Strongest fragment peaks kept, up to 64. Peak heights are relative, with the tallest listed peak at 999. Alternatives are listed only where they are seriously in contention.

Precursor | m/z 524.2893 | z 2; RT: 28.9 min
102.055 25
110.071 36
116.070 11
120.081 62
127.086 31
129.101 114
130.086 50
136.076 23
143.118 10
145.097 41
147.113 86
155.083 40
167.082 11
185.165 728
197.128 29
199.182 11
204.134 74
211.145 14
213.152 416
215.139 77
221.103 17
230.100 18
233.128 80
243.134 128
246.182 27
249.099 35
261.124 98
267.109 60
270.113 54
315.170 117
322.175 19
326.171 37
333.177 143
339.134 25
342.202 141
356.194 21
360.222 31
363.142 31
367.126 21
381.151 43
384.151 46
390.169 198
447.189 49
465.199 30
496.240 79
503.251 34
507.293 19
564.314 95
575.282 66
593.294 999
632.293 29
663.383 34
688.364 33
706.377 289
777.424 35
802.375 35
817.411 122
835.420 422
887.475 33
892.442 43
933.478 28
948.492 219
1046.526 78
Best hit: VLELPYEGK
Chance of being right: 0.99
Calculated monoisotopic mass: 1046.5648 Da
Intensity explained: 67%
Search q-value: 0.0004
Precursor neutral mass: 1046.564 Da
Ion assignments: 102.055 = immonium E, 129.101 = y1-18, 130.086 = y1-17, 136.076 = immonium Y, 147.113 = y1, 185.165 = a2, 204.134 = y2, 211.145 = int(LP), 215.139 = int(LE-28), 233.128 = int(PY-28), 243.134 = int(LE), 261.124 = int(PY), 333.177 = y3, 342.202 = b3, 390.169 = int(PYE), 447.189 = int(PYEG), 496.240 = y4, 503.251 = int(ELPY), 575.282 = y5-18, 593.294 = y5, 688.364 = y6-18, 706.377 = y6, 817.411 = y7-18, 835.420 = y7

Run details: Proteins were proteolysed with trypsin.